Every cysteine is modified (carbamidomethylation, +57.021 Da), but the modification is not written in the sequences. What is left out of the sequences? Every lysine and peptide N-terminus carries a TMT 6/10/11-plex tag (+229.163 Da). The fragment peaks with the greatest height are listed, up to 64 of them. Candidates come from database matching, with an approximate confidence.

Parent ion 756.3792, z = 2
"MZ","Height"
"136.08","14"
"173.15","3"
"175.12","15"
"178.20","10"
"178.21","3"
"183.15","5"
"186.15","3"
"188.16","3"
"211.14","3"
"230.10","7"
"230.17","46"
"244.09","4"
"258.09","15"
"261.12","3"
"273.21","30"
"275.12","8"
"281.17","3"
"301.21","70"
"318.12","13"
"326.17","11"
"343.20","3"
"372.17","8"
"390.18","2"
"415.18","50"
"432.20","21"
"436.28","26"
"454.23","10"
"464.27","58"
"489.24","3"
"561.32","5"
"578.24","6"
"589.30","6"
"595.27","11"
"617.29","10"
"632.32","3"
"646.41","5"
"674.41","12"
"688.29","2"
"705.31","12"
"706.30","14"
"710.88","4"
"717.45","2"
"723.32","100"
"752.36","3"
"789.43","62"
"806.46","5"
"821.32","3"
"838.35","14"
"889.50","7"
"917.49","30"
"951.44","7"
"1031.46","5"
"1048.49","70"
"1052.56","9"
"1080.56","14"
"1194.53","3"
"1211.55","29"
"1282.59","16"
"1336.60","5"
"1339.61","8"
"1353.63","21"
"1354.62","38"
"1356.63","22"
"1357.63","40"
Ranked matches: {"AYPIDQYPCR": "high, 99%"}
Theoretical neutral mass: 1510.7441 Da
Precursor error: -0.2 ppm
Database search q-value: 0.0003
From protein: Urocanate hydratase (Uroc1, Q8VC12)
Observed mass: 1510.744 Da
Order not fixed by the main ion series: P8-C9
Peak assignments: 136.08 (Imm-Y), 175.12 (y1+), 183.15 (int. PI-CO), 211.14 (int. PI), 230.10 (int. PC-CO), 230.17 (tag ion), 244.09 (int. DQ), 258.09 (int. PC), 261.12 (int. YP), 273.21 (a1+), 301.21 (b1+), 318.12 (y2-NH3+), 326.17 (int. PID), 415.18 (y3-NH3+), 432.20 (y3+), 436.28 (a2+), 454.23 (int. PIDQ), 464.27 (b2+), 489.24 (int. YPID), 561.32 (b3+), 578.24 (y4-NH3+), 595.27 (y4+), 617.29 (int. PIDQY), 646.41 (a4+), 674.41 (b4+), 706.30 (y5-NH3+), 723.32 (y5+), 789.43 (b5+), 821.32 (y6-NH3+), 838.35 (y6+), 889.50 (a6+), 917.49 (b6+), 951.44 (y7+), 1031.46 (y8-NH3+), 1048.49 (y8+), 1052.56 (a7+), 1080.56 (b7+), 1194.53 (y9-NH3+), 1211.55 (y9+)

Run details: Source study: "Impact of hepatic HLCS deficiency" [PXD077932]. The sample was prepared from Mus musculus. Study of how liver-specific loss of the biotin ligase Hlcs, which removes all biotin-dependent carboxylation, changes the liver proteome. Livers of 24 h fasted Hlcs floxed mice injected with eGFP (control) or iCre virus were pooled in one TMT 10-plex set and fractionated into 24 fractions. The sample: run type: fraction series; material: liver; genotype: Hlcs floxed; time: 24 h fasted; tmt mix: eGFP-injected control and iCre-injected Hlcs liver knockout; fraction: 16. Digestion of the proteins employed trypsin. Precursors were fragmented using HCD; instrument: Orbitrap Fusion Lumos.